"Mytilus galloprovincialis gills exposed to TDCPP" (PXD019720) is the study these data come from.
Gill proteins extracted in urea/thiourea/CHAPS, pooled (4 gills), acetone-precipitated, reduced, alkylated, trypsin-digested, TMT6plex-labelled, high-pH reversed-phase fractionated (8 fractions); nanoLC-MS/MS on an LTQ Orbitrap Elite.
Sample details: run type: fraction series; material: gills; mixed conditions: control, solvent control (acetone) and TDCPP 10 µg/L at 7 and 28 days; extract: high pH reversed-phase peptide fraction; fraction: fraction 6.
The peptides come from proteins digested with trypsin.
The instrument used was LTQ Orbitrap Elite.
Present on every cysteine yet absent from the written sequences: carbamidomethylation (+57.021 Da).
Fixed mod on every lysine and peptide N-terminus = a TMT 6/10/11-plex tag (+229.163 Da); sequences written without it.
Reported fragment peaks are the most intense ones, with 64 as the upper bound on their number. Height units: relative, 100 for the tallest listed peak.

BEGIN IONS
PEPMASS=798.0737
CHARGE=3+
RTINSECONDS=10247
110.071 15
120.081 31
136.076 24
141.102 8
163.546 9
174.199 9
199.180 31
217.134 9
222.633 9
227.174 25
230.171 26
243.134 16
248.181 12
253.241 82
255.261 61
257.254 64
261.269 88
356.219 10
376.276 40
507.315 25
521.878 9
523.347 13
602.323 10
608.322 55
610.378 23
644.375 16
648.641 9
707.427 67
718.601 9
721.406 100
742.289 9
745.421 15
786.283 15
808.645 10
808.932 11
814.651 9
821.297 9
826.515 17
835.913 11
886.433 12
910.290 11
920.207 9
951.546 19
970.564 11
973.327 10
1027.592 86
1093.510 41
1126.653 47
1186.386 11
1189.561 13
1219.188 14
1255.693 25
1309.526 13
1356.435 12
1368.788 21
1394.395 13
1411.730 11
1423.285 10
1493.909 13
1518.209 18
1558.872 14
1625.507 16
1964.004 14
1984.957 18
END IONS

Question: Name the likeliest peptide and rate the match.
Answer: SQYLPCDYNAPFPSFK
Confidence in the match: 0.99

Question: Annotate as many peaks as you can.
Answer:
120.081 → immonium F
136.076 → immonium Y
230.171 → intact tag
376.276 → y1
523.347 → y2
608.322 → b3
610.378 → y3
707.427 → y4
721.406 → b4
951.546 → y6
1093.510 → b7

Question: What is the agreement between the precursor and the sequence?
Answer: Expected m/z 798.0731; deviation +0.7 ppm.

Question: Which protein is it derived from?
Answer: Link domain-containing protein (MGAL_10B058414, A0A8B6BRW7), residues 306 to 321.

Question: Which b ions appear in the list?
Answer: b3, b4 and b7.